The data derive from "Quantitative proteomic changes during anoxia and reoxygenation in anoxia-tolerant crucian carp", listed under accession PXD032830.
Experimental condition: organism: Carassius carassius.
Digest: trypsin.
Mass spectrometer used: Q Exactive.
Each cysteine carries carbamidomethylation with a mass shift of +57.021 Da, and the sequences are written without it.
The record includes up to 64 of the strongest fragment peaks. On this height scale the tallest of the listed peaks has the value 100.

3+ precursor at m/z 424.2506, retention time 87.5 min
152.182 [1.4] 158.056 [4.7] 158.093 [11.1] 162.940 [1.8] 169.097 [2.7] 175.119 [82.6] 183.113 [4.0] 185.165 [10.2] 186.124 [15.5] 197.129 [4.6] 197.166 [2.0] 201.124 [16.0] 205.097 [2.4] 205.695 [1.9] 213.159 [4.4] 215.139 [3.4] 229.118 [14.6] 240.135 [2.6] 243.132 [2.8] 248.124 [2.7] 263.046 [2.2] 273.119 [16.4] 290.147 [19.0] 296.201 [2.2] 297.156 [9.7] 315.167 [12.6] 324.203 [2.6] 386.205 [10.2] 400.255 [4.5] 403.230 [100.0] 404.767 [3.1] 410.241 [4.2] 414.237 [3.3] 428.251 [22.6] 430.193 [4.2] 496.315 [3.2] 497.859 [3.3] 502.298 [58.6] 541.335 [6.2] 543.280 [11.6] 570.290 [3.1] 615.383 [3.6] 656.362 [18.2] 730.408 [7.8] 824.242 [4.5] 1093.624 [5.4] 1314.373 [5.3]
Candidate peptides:
1. GKEIIDLVLDR	0.35
2. GKELIDLVLDR	0.30
3. GKELIDIVLDR	0.30
I/L variants: identical fragment masses.
Precursor neutral mass: 1269.730 Da
Peak annotations under the best match: 158.093 is y1-NH3; 169.097 is b2-NH3; 175.119 is y1; 185.165 is LV-CO internal; 186.124 is b2; 201.124 is ID-CO internal; 213.159 is LV internal; 215.139 is EI-CO internal; 229.118 is ID internal; 243.132 is EI internal; 273.119 is y2-NH3; 290.147 is y2; 297.156 is b3-H2O; 315.167 is b3; 386.205 is y3-NH3; 400.255 is a4; 403.230 is y3; 410.241 is b4-H2O; 428.251 is b4; 502.298 is y4; 541.335 is b5; 615.383 is y5; 656.362 is b6; 730.408 is y6